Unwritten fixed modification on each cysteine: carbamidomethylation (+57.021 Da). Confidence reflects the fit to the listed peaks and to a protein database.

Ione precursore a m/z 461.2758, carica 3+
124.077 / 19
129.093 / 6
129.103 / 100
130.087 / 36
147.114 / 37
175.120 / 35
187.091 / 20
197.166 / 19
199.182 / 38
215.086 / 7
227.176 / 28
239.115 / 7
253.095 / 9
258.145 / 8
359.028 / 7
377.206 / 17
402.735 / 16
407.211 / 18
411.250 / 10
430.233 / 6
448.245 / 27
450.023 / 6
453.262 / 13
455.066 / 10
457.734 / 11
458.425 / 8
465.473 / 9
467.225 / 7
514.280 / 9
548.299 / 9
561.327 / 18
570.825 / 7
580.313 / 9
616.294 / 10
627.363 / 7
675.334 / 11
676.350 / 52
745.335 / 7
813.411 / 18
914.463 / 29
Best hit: KLLLTHDIATEK [near certain, 99%]
Modifications: none; Precursor error: +5.7 ppm; Intensity explained: 71%; Backbone bonds with an ion: 10 of 11; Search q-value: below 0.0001; Order taken from the database: T10-E11
Matched peaks:
124.077 / 19 ?
129.093 / 6 ?
129.103 / 100 y1-H2O
130.087 / 36 y1-NH3
147.114 / 37 y1
175.120 / 35 ?
187.091 / 20 ?
197.166 / 19 ?
199.182 / 38 internal-LL-CO
215.086 / 7 ?
227.176 / 28 internal-LL
239.115 / 7 internal-TH
253.095 / 9 internal-HD
258.145 / 8 y2-H2O
359.028 / 7 ?
377.206 / 17 y3
402.735 / 16 b7-NH3(2+)
407.211 / 18 y7(2+)
411.250 / 10 b7(2+)
430.233 / 6 y4-H2O
448.245 / 27 y4
450.023 / 6 ?
453.262 / 13 ?
455.066 / 10 ?
457.734 / 11 y8(2+)
458.425 / 8 ?
465.473 / 9 ?
467.225 / 7 internal-LTHD
514.280 / 9 y9(2+)
548.299 / 9 ?
561.327 / 18 y5
570.825 / 7 y10(2+)
580.313 / 9 ?
616.294 / 10 ?
627.363 / 7 y11(2+)
675.334 / 11 ?
676.350 / 52 y6
745.335 / 7 ?
813.411 / 18 y7
914.463 / 29 y8

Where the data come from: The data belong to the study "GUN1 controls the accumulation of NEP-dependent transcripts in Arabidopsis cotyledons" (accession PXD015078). organism=Arabidopsis thaliana. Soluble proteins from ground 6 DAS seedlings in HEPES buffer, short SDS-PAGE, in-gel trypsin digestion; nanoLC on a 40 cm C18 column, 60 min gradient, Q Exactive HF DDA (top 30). The sample: strain: Col-0; genotype: wild type; material: seedlings (cotyledons); treatment: lincomycin; time: 6 days after sowing; extract: soluble protein fraction. Protein cleavage by trypsin.